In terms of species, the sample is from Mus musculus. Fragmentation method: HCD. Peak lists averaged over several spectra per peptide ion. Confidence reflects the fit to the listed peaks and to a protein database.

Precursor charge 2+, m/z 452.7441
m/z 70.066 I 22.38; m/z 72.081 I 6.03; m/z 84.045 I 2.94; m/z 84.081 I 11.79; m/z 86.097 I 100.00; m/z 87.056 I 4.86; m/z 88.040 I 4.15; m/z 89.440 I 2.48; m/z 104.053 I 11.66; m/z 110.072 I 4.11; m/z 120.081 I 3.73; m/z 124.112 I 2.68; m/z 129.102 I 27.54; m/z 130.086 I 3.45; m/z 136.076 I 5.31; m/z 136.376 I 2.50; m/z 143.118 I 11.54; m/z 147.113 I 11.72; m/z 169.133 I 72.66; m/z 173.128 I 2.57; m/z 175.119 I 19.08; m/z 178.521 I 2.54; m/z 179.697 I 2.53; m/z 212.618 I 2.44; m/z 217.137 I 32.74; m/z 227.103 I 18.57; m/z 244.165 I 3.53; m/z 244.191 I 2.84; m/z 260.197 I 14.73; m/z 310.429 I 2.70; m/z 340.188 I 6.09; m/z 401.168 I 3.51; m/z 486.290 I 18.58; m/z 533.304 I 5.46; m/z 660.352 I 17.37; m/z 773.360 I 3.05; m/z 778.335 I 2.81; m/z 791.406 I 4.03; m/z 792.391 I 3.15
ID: LMSSPELK, probability 0.99
Molecular formula: C39H69N9O13S; Calculated mass: 903.4736 Da; Explained intensity: 64%; Bond coverage: 5 of 7
Marked peaks: 70.066 imm P; 84.045 imm E-H2O; 84.081 imm K-NH3; 86.097 imm L/I; 104.053 imm M; 129.102 y1-H2O; 130.086 y1-NH3; 147.113 y1; 217.137 a2; 227.103 PE internal; 260.197 y2; 340.188 PEL internal; 401.168 SSPE internal; 486.290 y4; 660.352 y6; 791.406 y7